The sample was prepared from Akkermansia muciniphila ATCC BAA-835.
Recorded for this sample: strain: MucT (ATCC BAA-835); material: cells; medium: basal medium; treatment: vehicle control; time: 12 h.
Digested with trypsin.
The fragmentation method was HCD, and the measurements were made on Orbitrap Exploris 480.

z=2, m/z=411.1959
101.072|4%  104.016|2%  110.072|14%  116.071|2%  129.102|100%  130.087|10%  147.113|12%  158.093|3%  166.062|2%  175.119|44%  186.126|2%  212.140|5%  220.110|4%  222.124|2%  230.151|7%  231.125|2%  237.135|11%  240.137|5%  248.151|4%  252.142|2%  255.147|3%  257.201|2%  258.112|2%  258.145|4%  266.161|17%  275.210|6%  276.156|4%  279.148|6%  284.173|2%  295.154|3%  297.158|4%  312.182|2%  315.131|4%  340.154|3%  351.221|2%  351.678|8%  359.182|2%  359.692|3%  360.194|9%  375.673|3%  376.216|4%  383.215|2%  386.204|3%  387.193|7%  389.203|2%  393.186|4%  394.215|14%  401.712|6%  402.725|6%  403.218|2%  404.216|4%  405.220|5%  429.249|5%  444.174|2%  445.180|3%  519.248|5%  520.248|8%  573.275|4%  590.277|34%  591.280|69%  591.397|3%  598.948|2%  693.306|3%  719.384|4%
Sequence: KCGQEEK
Confidence in the match: 80%
Other contenders: none
Precursor neutral mass: 820.377 Da
Marked peaks: 147.11: y1 +K, 276.16: y2 +E, 590.28: y5 +GQE, 129.10: y1-H2O, 130.09: y1-NH3, 258.15: y2-H2O, 387.19: y3-H2O, 101.07: imm(Q)